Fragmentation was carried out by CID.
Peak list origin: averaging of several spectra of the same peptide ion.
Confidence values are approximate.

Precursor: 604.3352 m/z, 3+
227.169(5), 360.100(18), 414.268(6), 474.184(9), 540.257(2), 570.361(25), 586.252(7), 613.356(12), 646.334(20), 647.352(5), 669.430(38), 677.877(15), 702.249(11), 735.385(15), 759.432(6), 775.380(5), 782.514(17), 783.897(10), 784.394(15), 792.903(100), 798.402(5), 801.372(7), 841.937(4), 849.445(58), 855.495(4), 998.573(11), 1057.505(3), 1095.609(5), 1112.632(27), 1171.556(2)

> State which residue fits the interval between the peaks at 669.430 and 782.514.
Delta = 113.084; match: leucine or isoleucine (L/I) (residue mass 113.084).

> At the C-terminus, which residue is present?
K, lysine.

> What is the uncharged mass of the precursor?
Take the m/z, subtract 1.00728, multiply what remains by 3, and you get 1809.984 Da.

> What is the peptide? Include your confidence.
ILDDEINDTIVRPLGK (0.99)

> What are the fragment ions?
- y(4)+, 414.268
- y(5)+ +R, 570.361
- y(6)+ +V, 669.430
- y(7)+ +I, 782.514
- y(9)+ +DT, 998.573
- y(10)+ +N, 1112.632
- y(11)++ +I, 613.356
- y(12)++ +E, 677.877
- y(13)++ +D, 735.385
- y(14)++ +D, 792.903
- y(15)++ +L, 849.445
- b(2)+ +IL, 227.169
- b(5)+ +DDE, 586.252
- y(10)-NH3+, 1095.609
- y(14)-H2O++, 783.897
- y(14)-NH3++, 784.394
- int DDE, 360.100

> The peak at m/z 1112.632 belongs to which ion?
Peak m/z 1112.632 -> y(10)+: the last 10 residues (NDTIVRPLGK), charge 1+.

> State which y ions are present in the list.
y4, y5, y6, y7, y9, y10, y11, y12, y13, y14 and y15.